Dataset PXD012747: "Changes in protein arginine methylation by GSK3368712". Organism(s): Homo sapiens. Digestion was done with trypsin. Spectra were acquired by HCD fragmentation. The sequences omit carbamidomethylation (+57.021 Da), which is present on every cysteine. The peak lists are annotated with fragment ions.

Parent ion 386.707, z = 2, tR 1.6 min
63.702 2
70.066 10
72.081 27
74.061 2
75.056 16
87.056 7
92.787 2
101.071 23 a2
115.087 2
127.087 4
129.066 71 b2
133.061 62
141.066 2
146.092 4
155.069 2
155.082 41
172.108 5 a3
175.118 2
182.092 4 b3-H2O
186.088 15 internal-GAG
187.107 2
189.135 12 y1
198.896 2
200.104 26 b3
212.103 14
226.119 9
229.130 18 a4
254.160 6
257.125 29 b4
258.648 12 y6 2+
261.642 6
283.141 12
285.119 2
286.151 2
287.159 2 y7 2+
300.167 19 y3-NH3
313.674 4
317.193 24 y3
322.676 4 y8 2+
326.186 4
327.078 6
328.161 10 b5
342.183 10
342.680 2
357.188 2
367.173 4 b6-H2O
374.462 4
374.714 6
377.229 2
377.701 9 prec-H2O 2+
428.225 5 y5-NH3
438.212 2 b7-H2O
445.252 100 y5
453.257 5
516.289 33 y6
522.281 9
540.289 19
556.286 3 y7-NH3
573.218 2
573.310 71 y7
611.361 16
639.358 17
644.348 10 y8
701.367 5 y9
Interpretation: AGAGAGAGAR[+14.0157] [0.99]
Modifications: methylation on R10
Formula: C30H53N13O11
Monoisotopic mass: 771.3987 Da
Order not fixed by the main ion series: G6-A7, G8-A9